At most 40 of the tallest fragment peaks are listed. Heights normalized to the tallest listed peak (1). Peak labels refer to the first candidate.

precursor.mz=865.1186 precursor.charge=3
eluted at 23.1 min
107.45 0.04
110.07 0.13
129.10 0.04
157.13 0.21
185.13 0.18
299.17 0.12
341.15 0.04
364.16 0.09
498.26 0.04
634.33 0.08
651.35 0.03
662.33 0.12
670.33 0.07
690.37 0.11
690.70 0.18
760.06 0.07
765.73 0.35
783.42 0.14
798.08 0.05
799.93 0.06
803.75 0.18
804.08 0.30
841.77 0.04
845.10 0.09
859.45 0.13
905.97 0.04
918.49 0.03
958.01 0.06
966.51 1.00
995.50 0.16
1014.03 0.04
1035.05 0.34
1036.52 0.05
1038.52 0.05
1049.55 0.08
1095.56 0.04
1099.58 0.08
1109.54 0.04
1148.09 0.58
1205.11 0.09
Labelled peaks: 966.51: y17(2+), 1148.09: y20(2+), 765.73: y20(3+), 1035.05: y18(2+), 804.08: y21(3+) isotope, 157.13: a2, 185.13: b2, 803.75: y21(3+), 995.50: y8, 783.42: y6, 859.45: parent-NH3(3+), 110.07: imm. H, 299.17: b3, 662.33: b6, 1205.11: y21(2+), 364.16: internal-PEH, 1099.58: y19(2+), 634.33: a6, 670.33: y5, 958.01: y17-NH3(2+), 799.93: b15(2+), 905.97: b17(2+), 498.26: y8(2+), 1109.54: y9, 341.15: internal-NPE
Interpretation: ALNPEHPVLRGTAQNPDIYFQGR
Probability: 0.90
Lower-ranked matches: none
Modifications: none; Chemical formula: C115H177N35O34; Precursor mass error: +5.5 ppm; Share of listed intensity explained: 83%; Cleavages seen: 9 of 22; Protein: Pyruvate:ferredoxin oxidoreductase (DEACI_1060, A0A8S0XVN2); Precursor neutral mass: 2592.334 Da; Order not shown by the fragments: A1-L2, P7-Q14, P16-D17, Y19-R23

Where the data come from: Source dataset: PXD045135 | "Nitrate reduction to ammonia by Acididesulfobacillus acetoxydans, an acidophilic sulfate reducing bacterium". Sample origin: Acididesulfobacillus acetoxydans. The peptides come from proteins digested with trypsin. Measured on Orbitrap Exploris 480 (HCD).